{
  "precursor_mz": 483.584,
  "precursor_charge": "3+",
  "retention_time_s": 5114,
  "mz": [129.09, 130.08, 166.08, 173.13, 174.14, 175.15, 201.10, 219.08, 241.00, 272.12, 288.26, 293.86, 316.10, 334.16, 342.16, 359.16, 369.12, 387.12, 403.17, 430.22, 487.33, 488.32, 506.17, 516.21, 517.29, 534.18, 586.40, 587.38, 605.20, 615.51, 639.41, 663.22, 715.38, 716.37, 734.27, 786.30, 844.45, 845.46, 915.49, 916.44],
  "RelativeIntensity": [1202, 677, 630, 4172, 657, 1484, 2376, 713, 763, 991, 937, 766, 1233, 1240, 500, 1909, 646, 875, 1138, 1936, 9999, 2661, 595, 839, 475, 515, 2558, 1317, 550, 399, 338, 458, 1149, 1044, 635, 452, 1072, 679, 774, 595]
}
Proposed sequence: SLDAFAEEVGAALR
Certainty: 99%
Alternatives: none
Chemical formula: C63H101N17O22; Calculated monoisotopic mass: 1447.7307 Da; Explained intensity: 76%; Neutral mass: 1447.730 Da
Ion assignments: 173.13 is a2; 175.15 is y1; 201.10 is b2; 288.26 is y2; 293.86 is y6^2; 316.10 is b3; 342.16 is y3-NH3; 359.16 is y3 or a4; 369.12 is b4-H2O; 387.12 is b4; 430.22 is y4; 487.33 is y5; 488.32 is y5 isotope; 516.21 is b5-H2O; 534.18 is b5; 586.40 is y6; 587.38 is y6 isotope; 605.20 is b6; 715.38 is y7; 734.27 is b7; 844.45 is y8; 845.46 is y8 isotope; 915.49 is y9

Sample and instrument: The sample analysed here came from Mus musculus. Sample details: strain: TX1072 female embryonic stem cell line or derived clone; material: embryonic stem cell nuclear extract; extract: anti-FLAG immunoprecipitation, on-bead digest. Enzymatic digestion was performed using trypsin. Instrument: Orbitrap Fusion; fragmentation: HCD. Fragment tolerance: 0.5 m/z.